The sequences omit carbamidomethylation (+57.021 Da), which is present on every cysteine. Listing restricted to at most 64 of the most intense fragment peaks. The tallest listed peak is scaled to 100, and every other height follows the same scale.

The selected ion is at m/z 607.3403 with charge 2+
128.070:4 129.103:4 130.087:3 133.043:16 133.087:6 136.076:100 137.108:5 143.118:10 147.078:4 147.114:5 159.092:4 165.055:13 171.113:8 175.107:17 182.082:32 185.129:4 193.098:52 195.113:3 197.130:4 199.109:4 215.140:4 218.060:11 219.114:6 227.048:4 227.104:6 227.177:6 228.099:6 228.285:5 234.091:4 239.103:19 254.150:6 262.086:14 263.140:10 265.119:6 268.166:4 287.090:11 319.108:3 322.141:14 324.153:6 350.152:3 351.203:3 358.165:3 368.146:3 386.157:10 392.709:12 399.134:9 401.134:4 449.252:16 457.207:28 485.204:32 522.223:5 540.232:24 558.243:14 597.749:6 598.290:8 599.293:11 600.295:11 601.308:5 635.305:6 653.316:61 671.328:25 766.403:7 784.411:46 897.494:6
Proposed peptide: [+42.0106]-EDVATLLLAAVG [85%]
Modified residues: acetylation on the N-terminus; Calculated monoisotopic mass: 1212.6602 Da; Intensity explained: 28%; Taxon: Bombyx mori
Identified fragments: 175.107 y(2) | 287.090 b(2) | 358.165 a(3) | 368.146 b(3)-H2O | 386.157 b(3) | 540.232 b(5)-H2O | 558.243 b(5) | 653.316 b(6)-H2O | 671.328 b(6) | 766.403 b(7)-H2O | 784.411 b(7) | 897.494 b(8)

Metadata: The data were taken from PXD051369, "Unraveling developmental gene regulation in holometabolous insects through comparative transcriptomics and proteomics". Derived from Bombyx mori. Experimental condition: material: whole animal; time: pupa, day 3 post-pupation; stage: pupa. Protease for the digest: trypsin. MS2 spectra: HCD, acquired on Orbitrap Exploris 480.